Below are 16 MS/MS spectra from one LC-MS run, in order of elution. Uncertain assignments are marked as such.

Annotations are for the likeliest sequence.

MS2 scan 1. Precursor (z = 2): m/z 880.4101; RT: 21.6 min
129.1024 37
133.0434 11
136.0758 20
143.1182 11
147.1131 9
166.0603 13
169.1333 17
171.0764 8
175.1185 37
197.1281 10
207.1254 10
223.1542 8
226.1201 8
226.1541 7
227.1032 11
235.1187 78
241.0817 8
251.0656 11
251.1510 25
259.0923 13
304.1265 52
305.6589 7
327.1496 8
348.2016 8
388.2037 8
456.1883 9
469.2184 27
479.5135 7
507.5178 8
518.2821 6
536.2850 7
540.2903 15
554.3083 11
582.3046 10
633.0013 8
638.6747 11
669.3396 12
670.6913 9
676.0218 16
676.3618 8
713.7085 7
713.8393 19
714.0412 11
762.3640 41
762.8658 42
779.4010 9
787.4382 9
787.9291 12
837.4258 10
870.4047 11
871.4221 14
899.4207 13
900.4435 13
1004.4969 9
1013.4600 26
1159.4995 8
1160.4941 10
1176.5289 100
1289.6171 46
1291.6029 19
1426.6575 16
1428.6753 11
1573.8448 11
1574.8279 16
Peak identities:
  175.1185 y1 +R
  540.2903 y4 +HID
  669.3396 y5 +E
  899.4207 y7 +TE
  1013.4600 y8 +N
  1176.5289 y9 +Y
  1289.6171 y10 +I
  1426.6575 y11 +H
  713.8393 y11^2+
  762.3640 y12^2+ +P
  469.2184 b4
  582.3046 b5 +I
  1159.4995 y9-17
  554.3083 a5
  870.4047 prec-18^2+
  348.2016 int. PHI
  136.0758 imm Y
  762.8658 y12^2+ isotope
  1160.4941 y9-17 isotope
Putative peptide: FSPHIYNTEEHIDR isolated at M+2 0.90
Backbone bonds with an ion: 9 of 13
Neutral mass: 1758.806 Da (M+2 peak)

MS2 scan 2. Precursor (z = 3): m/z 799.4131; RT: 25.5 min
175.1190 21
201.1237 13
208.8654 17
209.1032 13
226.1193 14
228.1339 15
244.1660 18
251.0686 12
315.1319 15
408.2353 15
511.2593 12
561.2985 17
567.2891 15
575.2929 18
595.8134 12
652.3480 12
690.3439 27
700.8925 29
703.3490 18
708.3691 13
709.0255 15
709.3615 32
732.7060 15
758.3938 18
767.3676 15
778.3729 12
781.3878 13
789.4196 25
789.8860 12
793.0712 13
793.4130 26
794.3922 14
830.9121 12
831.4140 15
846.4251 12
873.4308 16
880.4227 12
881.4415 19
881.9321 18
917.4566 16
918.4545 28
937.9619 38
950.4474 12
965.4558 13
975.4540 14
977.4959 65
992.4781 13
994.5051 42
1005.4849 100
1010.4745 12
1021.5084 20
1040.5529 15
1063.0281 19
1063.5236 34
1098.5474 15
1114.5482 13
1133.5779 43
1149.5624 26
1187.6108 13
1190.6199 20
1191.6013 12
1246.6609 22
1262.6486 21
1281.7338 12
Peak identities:
  175.1190 y1 +R
  561.2985 y5
  690.3439 y6 +E
  789.4196 y7 +V
  918.4545 y8 +E
  1005.4849 y9 +S
  1133.5779 y10 +K
  567.2891 y10^2+
  1246.6609 y11 +L
  873.4308 y16^2+
  937.9619 y17^2+ +E
  994.5051 y18^2+ +L
  1063.0281 y19^2+ +H
  709.0255 y19^3+
  1098.5474 y20^2+ +A
  732.7060 y20^3+
  408.2353 b4
  1021.5084 b10
  511.2593 b10^2+
  1149.5624 b11 +Q
  575.2929 b11^2+
  1262.6486 b12 +L
  793.0712 prec-18^3+
  793.4130 prec-17^3+
  209.1032 int. AH
  709.3615 y19^3+ isotope
  1063.5236 y19^2+ isotope
Putative peptide: AKAHLEEGNAQLKSEVEELGSR isolated at M+1 0.99
Backbone bonds with an ion: 14 of 21
Neutral mass: 2395.217 Da (M+1 peak)

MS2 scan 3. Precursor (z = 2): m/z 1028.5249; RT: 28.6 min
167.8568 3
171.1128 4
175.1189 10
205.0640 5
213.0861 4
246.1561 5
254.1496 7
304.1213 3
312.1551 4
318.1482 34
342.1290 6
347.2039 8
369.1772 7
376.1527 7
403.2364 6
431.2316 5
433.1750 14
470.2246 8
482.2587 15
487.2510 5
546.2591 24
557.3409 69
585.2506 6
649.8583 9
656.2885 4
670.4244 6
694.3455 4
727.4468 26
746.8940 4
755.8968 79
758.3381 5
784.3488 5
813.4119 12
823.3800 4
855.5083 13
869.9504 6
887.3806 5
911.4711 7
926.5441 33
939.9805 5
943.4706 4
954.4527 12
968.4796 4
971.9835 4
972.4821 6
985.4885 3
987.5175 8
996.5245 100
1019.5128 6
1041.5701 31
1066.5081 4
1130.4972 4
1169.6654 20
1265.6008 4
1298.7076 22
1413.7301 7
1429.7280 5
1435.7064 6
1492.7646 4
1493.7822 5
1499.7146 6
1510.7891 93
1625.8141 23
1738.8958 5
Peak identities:
  175.1189 y1 +R
  246.1561 y2 +A
  347.2039 y3 +T
  557.3409 y5 +PL
  670.4244 y6 +L
  727.4468 y7 +G
  171.1128 b2 +LG
  656.2885 b12-17^2+
  1019.5128 prec-17^2+
Putative peptide: LGMIDPEEKDAEGLPLTAR isolated at M+1 0.75
Neutral mass: 2055.035 Da (M+1 peak)

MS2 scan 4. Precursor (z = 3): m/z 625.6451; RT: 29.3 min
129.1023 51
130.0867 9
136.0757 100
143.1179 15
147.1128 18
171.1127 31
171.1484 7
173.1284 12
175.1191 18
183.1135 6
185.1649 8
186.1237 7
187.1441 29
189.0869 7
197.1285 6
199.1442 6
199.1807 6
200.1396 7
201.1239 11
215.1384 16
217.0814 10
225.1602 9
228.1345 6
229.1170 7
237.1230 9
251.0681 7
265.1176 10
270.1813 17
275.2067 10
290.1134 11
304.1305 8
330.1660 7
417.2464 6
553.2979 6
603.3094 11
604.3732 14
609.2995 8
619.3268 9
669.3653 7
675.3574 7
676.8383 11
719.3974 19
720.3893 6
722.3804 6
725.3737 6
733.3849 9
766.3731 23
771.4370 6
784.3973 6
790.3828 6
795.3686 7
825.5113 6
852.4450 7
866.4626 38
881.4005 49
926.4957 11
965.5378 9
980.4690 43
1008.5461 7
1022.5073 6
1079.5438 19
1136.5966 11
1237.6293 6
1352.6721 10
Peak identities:
  147.1128 y1 +K
  275.2067 y2 +K
  604.3732 y5 +TEV
  719.3974 y6 +D
  866.4626 y7 +F
  965.5378 y8 +V
  1136.5966 y10 +GN
  1237.6293 y11 +T
  619.3268 y11^2+
  1352.6721 y12 +D
  676.8383 y12^2+
  733.3849 y13^2+ +L
  129.1023 y1-18
  130.0867 y1-17
  290.1134 b3-18
  330.1660 int. TLD
  136.0757 imm Y
Putative peptide: GSYTLDTGNVFDTEVKK isolated at M+1 0.99
Backbone bonds with an ion: 10 of 16
Neutral mass: 1873.913 Da (M+1 peak)

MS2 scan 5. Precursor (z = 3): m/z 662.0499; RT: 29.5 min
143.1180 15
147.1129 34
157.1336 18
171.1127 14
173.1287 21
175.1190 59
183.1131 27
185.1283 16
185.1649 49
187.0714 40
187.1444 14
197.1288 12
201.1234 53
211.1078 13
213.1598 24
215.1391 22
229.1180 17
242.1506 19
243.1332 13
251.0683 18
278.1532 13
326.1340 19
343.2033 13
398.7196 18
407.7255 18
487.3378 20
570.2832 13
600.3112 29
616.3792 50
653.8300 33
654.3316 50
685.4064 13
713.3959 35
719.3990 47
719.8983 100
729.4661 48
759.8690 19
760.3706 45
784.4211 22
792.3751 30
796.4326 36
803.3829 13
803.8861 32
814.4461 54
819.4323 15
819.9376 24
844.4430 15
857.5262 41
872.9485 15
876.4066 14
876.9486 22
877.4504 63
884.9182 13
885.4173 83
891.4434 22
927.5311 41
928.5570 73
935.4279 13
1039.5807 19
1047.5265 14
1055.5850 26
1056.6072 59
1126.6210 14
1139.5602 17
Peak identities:
  175.1190 y1 +R
  487.3378 y4 +ALK
  616.3792 y5 +E
  729.4661 y6 +I
  857.5262 y7 +Q
  928.5570 y8 +A
  1056.6072 y9 +Q
  600.3112 b5
  713.3959 b6 +I
  814.4461 b7 +T
  407.7255 b7^2+
  927.5311 b8 +L
  1055.5850 b9 +Q
  1126.6210 b10 +A
  784.4211 b14^2+
  1039.5807 y9-17
  796.4326 b7-18
  398.7196 b7-18^2+
Putative peptide: LRSENITLQAQIEALKR isolated at M+1 0.99
Backbone bonds with an ion: 11 of 16
Neutral mass: 1983.128 Da (M+1 peak)

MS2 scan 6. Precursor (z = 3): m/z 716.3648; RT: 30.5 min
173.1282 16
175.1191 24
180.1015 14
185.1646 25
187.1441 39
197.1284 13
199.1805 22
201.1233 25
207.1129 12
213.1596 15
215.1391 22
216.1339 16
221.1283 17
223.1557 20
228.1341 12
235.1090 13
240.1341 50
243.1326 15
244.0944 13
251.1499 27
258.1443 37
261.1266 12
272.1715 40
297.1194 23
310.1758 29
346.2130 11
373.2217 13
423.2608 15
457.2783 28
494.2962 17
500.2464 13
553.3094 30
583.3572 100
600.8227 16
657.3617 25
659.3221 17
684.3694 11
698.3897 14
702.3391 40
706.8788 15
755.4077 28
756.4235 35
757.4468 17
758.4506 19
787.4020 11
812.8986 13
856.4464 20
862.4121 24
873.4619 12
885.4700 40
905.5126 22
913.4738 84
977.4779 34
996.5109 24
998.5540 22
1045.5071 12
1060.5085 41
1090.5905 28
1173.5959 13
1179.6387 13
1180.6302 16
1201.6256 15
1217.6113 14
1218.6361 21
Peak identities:
  310.1758 y2 +YK
  423.2608 y3 +L
  494.2962 y4 +A
  657.3617 y5 +Y
  756.4235 y6 +V
  885.4700 y7 +E
  998.5540 y8 +L
  201.1233 b2 +LS
  457.2783 b4 +KQ
  500.2464 b9^2+
  173.1282 a2
Putative peptide: LSKQPSDQDM[Oxidation]LEVYALYK isolated at M+3 0.98
Backbone bonds with an ion: 10 of 17
Neutral mass: 2146.073 Da (M+3 peak)

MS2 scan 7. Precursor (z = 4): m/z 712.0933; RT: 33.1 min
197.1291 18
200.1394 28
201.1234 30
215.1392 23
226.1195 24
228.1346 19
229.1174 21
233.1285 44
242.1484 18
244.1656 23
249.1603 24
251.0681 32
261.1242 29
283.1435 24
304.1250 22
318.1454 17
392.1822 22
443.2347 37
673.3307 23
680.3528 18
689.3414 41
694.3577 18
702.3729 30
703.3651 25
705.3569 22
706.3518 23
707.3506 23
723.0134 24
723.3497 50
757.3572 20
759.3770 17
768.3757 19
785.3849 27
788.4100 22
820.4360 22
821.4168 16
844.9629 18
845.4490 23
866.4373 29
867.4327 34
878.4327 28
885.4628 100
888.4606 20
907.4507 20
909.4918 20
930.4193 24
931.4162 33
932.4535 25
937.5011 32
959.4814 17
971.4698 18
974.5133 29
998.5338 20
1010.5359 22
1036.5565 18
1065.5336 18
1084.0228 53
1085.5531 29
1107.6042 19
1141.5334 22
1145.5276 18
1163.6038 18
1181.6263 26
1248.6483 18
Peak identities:
  689.3414 y5
  788.4100 y6 +V
  885.4628 y7 +P
  443.2347 y7^2+
  998.5338 y8 +L
  1248.6483 y10 +YS
  706.3518 y11^2+ +Y
  971.4698 y15^2+
  1084.0228 y17^2+ +PQ
  723.0134 y17^3+
  757.3572 b7-18
  707.3506 prec-18^4+
  318.1454 int. GPY
  723.3497 y17^3+ isotope
Putative peptide: VGPYFNPQETYHYYSLPVC[Carbamidomethyl]RPEK isolated at M+1 0.75; VGPYFN[Deamidated]PQETYHYYSLPVC[Carbamidomethyl]RPEK 0.15
Neutral mass: 2844.344 Da (M+1 peak)

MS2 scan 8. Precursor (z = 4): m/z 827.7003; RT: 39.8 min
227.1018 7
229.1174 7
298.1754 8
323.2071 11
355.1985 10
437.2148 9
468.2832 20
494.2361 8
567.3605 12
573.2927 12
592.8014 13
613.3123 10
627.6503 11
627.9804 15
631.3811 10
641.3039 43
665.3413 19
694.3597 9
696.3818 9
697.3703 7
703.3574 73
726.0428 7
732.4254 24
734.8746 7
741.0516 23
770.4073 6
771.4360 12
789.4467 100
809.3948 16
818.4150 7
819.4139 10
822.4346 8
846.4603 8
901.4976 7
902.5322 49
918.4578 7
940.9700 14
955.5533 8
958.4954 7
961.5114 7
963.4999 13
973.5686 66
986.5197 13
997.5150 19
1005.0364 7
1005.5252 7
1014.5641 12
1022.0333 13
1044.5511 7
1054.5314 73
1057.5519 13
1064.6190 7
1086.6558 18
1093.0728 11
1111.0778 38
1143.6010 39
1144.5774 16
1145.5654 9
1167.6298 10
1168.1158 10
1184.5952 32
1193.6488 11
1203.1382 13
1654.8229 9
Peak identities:
  631.3811 y6
  732.4254 y7 +T
  789.4467 y8 +G
  902.5322 y9 +I
  973.5686 y10 +A
  1086.6558 y11 +L
  437.2148 b4
  494.2361 b5 +G
  641.3039 b6 +F
  963.4999 b9 +PPK
  770.4073 b15^2+
  1654.8229 b16 +D
  940.9700 b18^2+ +PE
  627.6503 b18^3+
  997.5150 b19^2+ +L
  665.3413 b19^3+
  1054.5314 b20^2+ +N
  703.3574 b20^3+
  1111.0778 b21^2+ +L
  741.0516 b21^3+
  1203.1382 b23^2+ +LA
  771.4360 y8-18
  955.5533 y10-18
  819.4139 b16-17^2+
  613.3123 a6
  227.1018 int. PE
  229.1174 int. VE
  323.2071 int. PPK
  627.9804 b18^3+ isotope
Putative peptide: AVEHGFPPKPSAIAHDPELNLLAIGTSNGLLK isolated at M+1 0.90
Backbone bonds with an ion: 15 of 31
Neutral mass: 3306.772 Da (M+1 peak)

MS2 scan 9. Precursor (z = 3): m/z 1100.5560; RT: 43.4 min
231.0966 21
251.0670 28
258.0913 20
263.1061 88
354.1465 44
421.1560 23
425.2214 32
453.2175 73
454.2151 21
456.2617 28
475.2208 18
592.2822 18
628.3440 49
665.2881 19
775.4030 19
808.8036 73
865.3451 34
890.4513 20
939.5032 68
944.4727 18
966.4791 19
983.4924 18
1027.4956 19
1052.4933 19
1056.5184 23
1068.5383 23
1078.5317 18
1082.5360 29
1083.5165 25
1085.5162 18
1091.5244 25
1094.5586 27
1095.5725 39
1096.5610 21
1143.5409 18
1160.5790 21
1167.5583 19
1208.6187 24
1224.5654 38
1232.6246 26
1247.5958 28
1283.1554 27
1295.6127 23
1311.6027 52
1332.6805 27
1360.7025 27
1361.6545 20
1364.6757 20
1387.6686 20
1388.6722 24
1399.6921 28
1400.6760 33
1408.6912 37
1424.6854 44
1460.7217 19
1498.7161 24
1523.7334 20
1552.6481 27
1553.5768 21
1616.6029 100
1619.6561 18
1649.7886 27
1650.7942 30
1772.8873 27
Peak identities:
  592.2822 y5
  966.4791 y8 +FQV
  1649.7886 y15
  231.0966 b2 +TE
  475.2208 y8-17^2+
  1650.7942 y15 isotope
Putative peptide: TEFQQVTSEISIGVKPGDEVSVFQVVGEC[Carbamidomethyl]K isolated at M+3 0.45
Neutral mass: 3298.646 Da (M+3 peak)

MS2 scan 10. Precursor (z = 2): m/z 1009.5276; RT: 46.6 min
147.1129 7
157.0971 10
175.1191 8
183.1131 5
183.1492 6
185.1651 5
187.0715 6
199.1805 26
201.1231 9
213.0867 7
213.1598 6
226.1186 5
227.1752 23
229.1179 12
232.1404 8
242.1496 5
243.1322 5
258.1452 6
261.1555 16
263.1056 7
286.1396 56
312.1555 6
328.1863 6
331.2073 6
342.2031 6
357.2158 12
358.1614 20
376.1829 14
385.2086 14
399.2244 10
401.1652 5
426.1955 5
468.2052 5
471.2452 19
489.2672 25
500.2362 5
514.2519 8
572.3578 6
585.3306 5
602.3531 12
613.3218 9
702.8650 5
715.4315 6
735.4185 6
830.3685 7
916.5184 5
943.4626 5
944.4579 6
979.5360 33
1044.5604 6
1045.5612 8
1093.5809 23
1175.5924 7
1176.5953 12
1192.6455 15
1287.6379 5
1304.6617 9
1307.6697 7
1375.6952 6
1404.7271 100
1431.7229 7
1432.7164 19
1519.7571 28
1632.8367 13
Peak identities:
  175.1191 y1 +R
  232.1404 y2 +G
  331.2073 y3 +V
  572.3578 y5 +QI
  735.4185 y6 +Y
  979.5360 y8 +PF
  1093.5809 y9 +N
  1192.6455 y10 +V
  1307.6697 y11 +D
  1404.7271 y12 +P
  702.8650 y12^2+
  1519.7571 y13 +D
  1632.8367 y14 +L
  157.0971 b2 +VG
  286.1396 b3 +E
  385.2086 b4 +V
  613.3218 b6 +LD
  258.1452 a3
  357.2158 a4
  185.1651 int. VL-28
  187.0715 int. GE
  201.1231 int. EV-28
  213.0867 int. DP
  213.1598 int. VL
  229.1179 int. EV
  242.1496 int. QI
  312.1555 int. PDV
  328.1863 int. VLD
  342.2031 int. EVL
  399.2244 int. GEVL
  426.1955 int. PDVN
Putative peptide: VGEVLDPDVNPFYQIVGR isolated at M+1 0.99
Backbone bonds with an ion: 14 of 17
Neutral mass: 2017.041 Da (M+1 peak)

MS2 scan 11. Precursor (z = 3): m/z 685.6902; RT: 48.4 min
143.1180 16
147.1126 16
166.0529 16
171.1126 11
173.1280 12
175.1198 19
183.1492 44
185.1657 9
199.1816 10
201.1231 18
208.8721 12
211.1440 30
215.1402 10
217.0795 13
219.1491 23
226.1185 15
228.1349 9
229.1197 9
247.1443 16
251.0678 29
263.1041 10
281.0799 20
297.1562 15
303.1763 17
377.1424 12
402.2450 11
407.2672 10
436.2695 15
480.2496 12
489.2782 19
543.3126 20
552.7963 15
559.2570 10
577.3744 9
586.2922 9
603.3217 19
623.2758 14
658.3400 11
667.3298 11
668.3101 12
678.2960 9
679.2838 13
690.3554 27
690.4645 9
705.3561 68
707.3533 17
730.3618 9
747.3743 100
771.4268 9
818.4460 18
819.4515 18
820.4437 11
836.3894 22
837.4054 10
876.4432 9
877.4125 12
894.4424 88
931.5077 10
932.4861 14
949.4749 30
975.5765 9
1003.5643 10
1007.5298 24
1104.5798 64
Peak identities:
  175.1198 y1 +R
  303.1763 y3 +AG
  402.2450 y4 +V
  489.2782 y5 +S
  603.3217 y6 +N
  690.3554 y7 +S
  747.3743 y8 +G
  894.4424 y9 +F
  1007.5298 y10 +L
  1104.5798 y11 +P
  552.7963 y11^2+
  247.1443 b2 +VF
  623.2758 b5 +FND
  836.3894 b7 +VN
  949.4749 b8 +L
  586.2922 y6-17
  876.4432 y9-18
  877.4125 y9-17
  219.1491 a2
  143.1180 int. VA-28
  171.1126 int. VA
  183.1492 int. LP-28
  211.1440 int. LP
  228.1349 int. NL
Putative peptide: VFFNDVNLPLFGSNSVAGR isolated at M+2 0.99
Backbone bonds with an ion: 13 of 18
Neutral mass: 2054.049 Da (M+2 peak)

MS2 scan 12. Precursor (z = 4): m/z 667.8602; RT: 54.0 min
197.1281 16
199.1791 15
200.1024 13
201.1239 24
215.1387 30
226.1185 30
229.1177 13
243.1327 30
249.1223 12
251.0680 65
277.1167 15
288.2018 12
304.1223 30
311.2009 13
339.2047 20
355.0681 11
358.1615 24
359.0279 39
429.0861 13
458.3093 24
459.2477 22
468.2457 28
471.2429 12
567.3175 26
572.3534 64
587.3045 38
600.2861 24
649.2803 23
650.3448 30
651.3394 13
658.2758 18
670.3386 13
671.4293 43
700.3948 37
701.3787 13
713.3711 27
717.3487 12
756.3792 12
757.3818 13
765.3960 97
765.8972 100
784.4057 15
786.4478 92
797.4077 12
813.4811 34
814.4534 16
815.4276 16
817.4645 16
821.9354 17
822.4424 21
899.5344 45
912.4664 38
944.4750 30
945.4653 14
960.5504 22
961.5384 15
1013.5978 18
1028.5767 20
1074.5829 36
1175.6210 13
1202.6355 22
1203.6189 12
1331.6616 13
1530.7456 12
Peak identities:
  459.2477 y3 +FHR
  587.3045 y4 +Q
  700.3948 y5 +L
  813.4811 y6 +L
  960.5504 y7 +F
  1074.5829 y8 +N
  1202.6355 y9 +Q
  1331.6616 y10 +E
  765.3960 y12^2+ +PT
  821.9354 y13^2+ +L
  243.1327 b2 +LE
  471.2429 b4 +ID
  600.2861 b5 +E
  713.3711 b6 +L
  784.4057 b7 +A
  912.4664 b8 +Q
  756.3792 y12-18^2+
  215.1387 a2
  358.1615 int. EID
  765.8972 y12^2+ isotope
  822.4424 y13^2+ isotope
Putative peptide: LEIDELAQILPTEQNFLLQFHR isolated at M+1 0.98
Backbone bonds with an ion: 16 of 21
Neutral mass: 2667.412 Da (M+1 peak)

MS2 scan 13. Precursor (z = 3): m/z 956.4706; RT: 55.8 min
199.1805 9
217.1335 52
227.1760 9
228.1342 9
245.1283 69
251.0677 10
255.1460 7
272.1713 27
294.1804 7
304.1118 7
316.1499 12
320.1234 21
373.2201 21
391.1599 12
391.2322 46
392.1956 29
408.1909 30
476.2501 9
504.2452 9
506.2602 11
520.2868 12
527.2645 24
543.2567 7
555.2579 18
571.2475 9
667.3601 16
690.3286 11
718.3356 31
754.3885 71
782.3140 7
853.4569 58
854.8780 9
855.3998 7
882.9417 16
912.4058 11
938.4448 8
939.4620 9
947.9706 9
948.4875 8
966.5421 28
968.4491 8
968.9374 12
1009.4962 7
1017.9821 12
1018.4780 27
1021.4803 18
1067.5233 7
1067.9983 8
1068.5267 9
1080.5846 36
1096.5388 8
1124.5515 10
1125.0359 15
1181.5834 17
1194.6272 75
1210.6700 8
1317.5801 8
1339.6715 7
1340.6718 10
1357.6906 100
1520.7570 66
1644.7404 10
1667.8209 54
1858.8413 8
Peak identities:
  294.1804 y2 +FK
  391.2322 y3 +P
  506.2602 y4 +D
  718.3356 y6 +PD
  854.8780 y14^2+
  912.4058 y15^2+ +D
  968.9374 y16^2+ +L
  1018.4780 y17^2+ +V
  1067.9983 y18^2+ +V
  1125.0359 y19^2+ +N
  1181.5834 y20^2+ +L
  320.1234 b3 +GFD
  391.1599 b4 +A
  504.2452 b5 +L
  373.2201 y3-18
  543.2567 y9-17^2+
  476.2501 a5
Putative peptide: GFDALLNVVLDN[Deamidated]TTEC[Carbamidomethyl]LRDPDDPFK isolated at M+2 0.90
Backbone bonds with an ion: 13 of 24
Neutral mass: 2866.390 Da (M+2 peak)

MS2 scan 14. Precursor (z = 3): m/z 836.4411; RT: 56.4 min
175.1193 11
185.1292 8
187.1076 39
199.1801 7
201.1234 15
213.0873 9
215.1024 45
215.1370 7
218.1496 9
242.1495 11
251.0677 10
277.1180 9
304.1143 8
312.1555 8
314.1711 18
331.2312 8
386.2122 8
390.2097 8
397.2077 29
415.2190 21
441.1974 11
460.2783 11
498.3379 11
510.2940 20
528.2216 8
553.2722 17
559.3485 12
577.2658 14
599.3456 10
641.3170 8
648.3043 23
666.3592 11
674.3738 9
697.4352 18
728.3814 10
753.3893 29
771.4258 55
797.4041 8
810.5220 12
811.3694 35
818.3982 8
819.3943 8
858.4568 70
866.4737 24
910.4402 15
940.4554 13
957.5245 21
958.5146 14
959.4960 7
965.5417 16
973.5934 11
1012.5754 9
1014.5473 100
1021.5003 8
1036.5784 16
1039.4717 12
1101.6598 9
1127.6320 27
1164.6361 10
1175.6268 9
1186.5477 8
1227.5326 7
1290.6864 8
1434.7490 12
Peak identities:
  218.1496 y2 +AK
  331.2312 y3 +I
  460.2783 y4 +E
  559.3485 y5 +V
  674.3738 y6 +D
  771.4258 y7 +P
  386.2122 y7^2+
  858.4568 y8 +S
  957.5245 y9 +V
  1014.5473 y10 +G
  1127.6320 y11 +L
  1290.6864 y12 +Y
  1434.7490 y14 +GS
  215.1024 b2 +DV
  314.1711 b3 +V
  415.2190 b4 +T
  599.3456 b6 +LA
  728.3814 b7 +E
  201.1234 y2-17
  397.2077 b4-18
  510.2940 b5-18
  940.4554 b9-18
  187.1076 a2
  185.1292 int. LA
  213.0873 int. PD
  215.1370 int. TL
  312.1555 int. PDV
  441.1974 int. PDVE
Putative peptide: DVVTLAETELGSYLGVSPDVEIAK isolated at M+2 0.99
Backbone bonds with an ion: 17 of 23
Neutral mass: 2506.301 Da (M+2 peak)

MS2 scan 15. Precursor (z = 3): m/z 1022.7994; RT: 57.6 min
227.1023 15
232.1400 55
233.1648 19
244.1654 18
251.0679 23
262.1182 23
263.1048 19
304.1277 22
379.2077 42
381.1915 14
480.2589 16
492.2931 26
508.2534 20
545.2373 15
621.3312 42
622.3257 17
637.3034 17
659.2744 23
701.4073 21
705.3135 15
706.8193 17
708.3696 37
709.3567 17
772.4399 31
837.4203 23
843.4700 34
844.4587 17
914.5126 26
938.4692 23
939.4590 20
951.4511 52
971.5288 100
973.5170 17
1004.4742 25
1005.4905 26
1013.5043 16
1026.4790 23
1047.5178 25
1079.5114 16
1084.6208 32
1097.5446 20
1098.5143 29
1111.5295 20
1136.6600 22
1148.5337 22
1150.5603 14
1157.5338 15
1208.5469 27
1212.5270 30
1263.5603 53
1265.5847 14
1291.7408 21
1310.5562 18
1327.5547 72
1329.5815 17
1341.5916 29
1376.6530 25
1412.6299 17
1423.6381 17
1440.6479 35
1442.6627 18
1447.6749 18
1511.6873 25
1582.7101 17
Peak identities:
  232.1400 y2 +GR
  379.2077 y3 +F
  492.2931 y4 +L
  621.3312 y5 +E
  708.3696 y6 +S
  837.4203 y7 +E
  951.4511 y8 +N
  1212.5270 y10 +NM[Oxidation]
  1327.5547 y11 +D
  1440.6479 y12 +I
  1511.6873 y13 +A
  1582.7101 y14 +A
  262.1182 b3 +GFG
  508.2534 b5 +FV
  637.3034 b6 +E
  1026.4790 b9 +FEL
  1097.5446 b10 +A
  1341.5916 b12 +ED
  1412.6299 b13 +A
  1148.5337 y10-64
  1263.5603 y11-64
  1423.6381 y12-17
  1447.6749 y13-64
  1079.5114 b10-18
  1208.5469 b11-18
  480.2589 a5
Putative peptide: GFGFVEFELAEDAAAAIDNM[Oxidation]NESELFGR isolated at M+1 0.99
Backbone bonds with an ion: 19 of 27
Neutral mass: 3065.376 Da (M+1 peak)

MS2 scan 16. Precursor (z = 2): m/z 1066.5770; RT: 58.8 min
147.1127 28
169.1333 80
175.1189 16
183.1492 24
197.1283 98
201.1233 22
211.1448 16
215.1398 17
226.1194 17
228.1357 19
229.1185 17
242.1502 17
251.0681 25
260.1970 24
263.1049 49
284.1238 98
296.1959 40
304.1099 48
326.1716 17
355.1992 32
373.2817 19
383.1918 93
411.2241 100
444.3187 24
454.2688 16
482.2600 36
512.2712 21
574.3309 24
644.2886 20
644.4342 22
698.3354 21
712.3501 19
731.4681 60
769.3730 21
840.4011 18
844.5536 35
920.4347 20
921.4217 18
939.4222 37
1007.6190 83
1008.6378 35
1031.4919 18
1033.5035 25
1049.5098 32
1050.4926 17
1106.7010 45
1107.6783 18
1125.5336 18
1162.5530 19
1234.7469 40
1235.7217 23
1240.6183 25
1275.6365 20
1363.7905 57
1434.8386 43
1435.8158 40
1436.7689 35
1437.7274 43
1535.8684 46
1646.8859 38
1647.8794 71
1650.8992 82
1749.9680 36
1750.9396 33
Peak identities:
  147.1127 y1 +K
  260.1970 y2 +L
  373.2817 y3 +L
  444.3187 y4 +A
  644.4342 y6 +SL
  731.4681 y7 +S
  844.5536 y8 +I
  1007.6190 y9 +Y
  1234.7469 y11 +QV
  1363.7905 y12 +E
  1434.8386 y13 +A
  1535.8684 y14 +T
  1650.8992 y15 +D
  1749.9680 y16 +V
  284.1238 b3 +DAP
  383.1918 b4 +V
  482.2600 b5 +V
  698.3354 b7 +DT
  769.3730 b8 +A
  1125.5336 b11 +EQV
  355.1992 a4
  454.2688 a5
  169.1333 int. PV-28
  197.1283 int. PV
  201.1233 int. IS
  228.1357 int. QV
  296.1959 int. PVV
  411.2241 int. PVVD
  512.2712 int. PVVDT
Putative peptide: DAPVVDTAEQVYISSLALLK 0.99
Backbone bonds with an ion: 15 of 19
Neutral mass: 2131.139 Da

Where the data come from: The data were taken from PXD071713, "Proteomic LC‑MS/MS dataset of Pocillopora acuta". Origin (species): Pocillopora acuta. Pools of 10 larvae extracted with TFA and neutralised with Tris, reduced (TCEP), alkylated (chloroacetamide), trypsin-digested and C18-desalted. NanoLC on CSH C18 with a 45 min gradient, Q Exactive HF, positive ESI, Top20 DDA. Sample conditions: material: whole larvae (pool of 10); time: planula larva. Proteolytic enzyme: trypsin. Tandem mass spectra were obtained on Q Exactive HF by means of HCD fragmentation.